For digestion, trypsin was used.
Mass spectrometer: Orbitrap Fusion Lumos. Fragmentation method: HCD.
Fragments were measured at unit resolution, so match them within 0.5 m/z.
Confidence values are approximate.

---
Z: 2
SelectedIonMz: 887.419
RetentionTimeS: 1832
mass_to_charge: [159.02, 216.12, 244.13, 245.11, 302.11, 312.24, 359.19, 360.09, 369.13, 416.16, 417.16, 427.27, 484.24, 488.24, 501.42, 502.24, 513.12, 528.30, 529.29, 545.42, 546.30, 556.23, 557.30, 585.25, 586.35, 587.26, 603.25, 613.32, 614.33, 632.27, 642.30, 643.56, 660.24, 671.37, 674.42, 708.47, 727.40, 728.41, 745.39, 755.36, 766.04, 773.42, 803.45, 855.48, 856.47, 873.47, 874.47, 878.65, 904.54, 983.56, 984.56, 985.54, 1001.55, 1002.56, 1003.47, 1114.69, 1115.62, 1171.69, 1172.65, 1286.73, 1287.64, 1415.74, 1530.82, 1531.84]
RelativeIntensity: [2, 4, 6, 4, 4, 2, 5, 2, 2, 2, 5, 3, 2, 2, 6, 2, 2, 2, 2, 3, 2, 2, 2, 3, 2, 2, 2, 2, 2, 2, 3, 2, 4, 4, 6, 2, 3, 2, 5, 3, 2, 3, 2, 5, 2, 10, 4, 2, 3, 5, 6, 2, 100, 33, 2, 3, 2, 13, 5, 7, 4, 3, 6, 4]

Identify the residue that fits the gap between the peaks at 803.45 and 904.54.
The gap comes to 101.09. The residue that fits is threonine (T), residue mass 101.05.

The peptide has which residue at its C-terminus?
K, lysine.

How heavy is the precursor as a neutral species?
1772.823 Da [(m/z − 1.00728) × 2].

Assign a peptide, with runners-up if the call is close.
GWDEDGIPTEERLEK
P(correct): 0.99

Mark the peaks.
| m/z | ion |
|---|---|
| 159.02 | Imm-W |
| 216.12 | a2 |
| 244.13 | b2 |
| 359.19 | b3 |
| 488.24 | b4 |
| 501.42 | y8 2+ |
| 545.42 | y4 |
| 585.25 | b5-H2O |
| 603.25 | b5 |
| 642.30 | b6-H2O |
| 660.24 | b6 |
| 674.42 | y5 |
| 745.39 | a7 |
| 755.36 | b7-H2O |
| 773.42 | b7 |
| 803.45 | y6 |
| 878.65 | parent-H2O 2+ |
| 904.54 | y7 |
| 983.56 | y8-H2O |
| 984.56 | y8-NH3 |
| 985.54 | y8-NH3 13C |
| 1001.55 | y8 |
| 1002.56 | y8 13C |
| 1114.69 | y9 |
| 1115.62 | y9 13C |
| 1171.69 | y10 |
| 1172.65 | y10 13C |
| 1286.73 | y11 |
| 1287.64 | y11 13C |
| 1415.74 | y12 |
| 1530.82 | y13 |
| 1531.84 | y13 13C |

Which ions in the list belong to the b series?
b2, b3, b4, b5, b6 and b7.

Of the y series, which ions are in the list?
y4, y5, y6, y7, y8, y9, y10, y11, y12 and y13.

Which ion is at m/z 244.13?
m/z 244.13 is labelled b2, which refers to the first 2 residues (GW), charge 1+.

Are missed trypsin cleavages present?
After R12; 1 in total.